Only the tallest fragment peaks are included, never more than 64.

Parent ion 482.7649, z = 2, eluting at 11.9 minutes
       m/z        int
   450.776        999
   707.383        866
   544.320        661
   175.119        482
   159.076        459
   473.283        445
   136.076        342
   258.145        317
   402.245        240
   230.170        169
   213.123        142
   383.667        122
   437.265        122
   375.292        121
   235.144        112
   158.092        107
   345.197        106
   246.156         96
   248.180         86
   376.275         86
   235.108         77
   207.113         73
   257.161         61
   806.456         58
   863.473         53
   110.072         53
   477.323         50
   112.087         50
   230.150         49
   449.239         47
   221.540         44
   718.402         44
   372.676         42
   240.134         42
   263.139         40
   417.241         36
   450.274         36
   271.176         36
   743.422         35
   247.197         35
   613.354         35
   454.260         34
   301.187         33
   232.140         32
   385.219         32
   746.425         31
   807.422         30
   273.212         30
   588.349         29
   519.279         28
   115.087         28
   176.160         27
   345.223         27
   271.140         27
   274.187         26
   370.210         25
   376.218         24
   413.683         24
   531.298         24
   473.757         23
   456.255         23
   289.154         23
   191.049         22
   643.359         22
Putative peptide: TGVYAAGAVR (near certain, 99%)
Modifications: none | Molecular formula: C42H69N13O13 | Calculated monoisotopic mass: 963.5138 Da | Error: +1.5 ppm | Neutral mass: 963.515 Da
Identified fragments:
ion	m/z
immonium R-NH3	112.087
immonium Y	136.076
y1-NH3	158.092
b2	159.076
y1	175.119
YA-CO internal	207.113
a3	230.150
YA internal	235.108
VY-CO internal	235.144
b3-H2O	240.134
y2-NH3	257.161
b3	258.145
VY internal	263.139
AAGA internal	271.140
y2	274.187
y3	345.223
y4-NH3	385.219
y4	402.245
y5-NH3	456.255
y5	473.283
precursor-H2O(2+)	473.757
y6	544.320
y7	707.383
y8	806.456
y9	863.473

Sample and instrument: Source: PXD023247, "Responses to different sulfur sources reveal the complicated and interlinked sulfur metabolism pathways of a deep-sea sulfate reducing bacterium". Derived from Oceanidesulfovibrio marinus. Sample conditions: run type: fraction series; strain: CS1; material: cells. The digest was prepared with trypsin. Fragmentation by HCD; spectra measured on Q Exactive Plus.